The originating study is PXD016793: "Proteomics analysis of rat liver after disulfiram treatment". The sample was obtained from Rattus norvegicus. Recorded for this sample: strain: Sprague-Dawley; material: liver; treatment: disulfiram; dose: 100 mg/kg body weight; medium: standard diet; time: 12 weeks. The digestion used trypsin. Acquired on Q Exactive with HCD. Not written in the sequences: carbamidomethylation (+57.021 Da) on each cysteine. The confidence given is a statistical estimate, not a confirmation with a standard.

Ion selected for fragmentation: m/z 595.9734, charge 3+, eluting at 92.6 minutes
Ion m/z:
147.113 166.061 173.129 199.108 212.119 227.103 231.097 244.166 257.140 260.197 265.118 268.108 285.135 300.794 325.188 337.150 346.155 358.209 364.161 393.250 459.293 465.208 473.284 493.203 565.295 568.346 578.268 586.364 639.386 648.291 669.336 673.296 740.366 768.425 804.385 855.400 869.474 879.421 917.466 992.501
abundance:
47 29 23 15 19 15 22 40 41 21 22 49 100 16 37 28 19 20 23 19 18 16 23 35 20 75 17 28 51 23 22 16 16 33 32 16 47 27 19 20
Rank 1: YEKEKFEEMIAQIK (0.60) / other (0.40)
Matched peaks:
* 147.113 = y1
* 260.197 = y2
* 265.118 = a2
* 459.293 = y4